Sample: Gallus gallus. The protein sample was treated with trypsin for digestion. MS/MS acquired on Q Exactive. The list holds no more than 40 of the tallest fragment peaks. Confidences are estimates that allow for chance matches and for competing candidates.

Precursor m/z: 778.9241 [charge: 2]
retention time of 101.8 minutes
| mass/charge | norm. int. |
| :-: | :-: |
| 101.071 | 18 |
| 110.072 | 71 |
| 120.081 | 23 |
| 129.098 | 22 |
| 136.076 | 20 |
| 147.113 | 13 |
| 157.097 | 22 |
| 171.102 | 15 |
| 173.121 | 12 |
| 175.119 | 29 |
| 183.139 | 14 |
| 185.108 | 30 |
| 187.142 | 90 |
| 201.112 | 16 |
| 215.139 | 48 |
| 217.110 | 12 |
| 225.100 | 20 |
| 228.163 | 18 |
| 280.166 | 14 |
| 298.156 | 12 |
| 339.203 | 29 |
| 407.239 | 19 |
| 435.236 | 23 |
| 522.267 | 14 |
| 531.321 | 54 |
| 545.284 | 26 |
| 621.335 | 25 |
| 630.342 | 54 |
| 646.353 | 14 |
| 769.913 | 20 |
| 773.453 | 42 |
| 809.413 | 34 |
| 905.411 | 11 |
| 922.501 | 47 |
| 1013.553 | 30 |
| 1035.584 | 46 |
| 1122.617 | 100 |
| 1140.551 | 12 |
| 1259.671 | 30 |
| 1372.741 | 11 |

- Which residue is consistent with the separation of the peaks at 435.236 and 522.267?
  It works out to 87.031, which fits serine (S) (residue mass 87.032).

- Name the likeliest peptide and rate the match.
  SPLHSILYDGVSLR, probability 99%

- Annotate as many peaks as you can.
  m/z 110.072: imm(H)
m/z 136.076: imm(Y)
m/z 157.097: a2
m/z 175.119: y1
m/z 225.100: int(HS)
m/z 280.166: b3-18
m/z 407.239: a4
m/z 435.236: b4
m/z 522.267: b5
m/z 531.321: y5
m/z 621.335: y11-18^2
m/z 630.342: y11^2
m/z 646.353: y6
m/z 809.413: y7
m/z 922.501: y8
m/z 1035.584: y9
m/z 1122.617: y10
m/z 1259.671: y11

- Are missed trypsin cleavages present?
  None.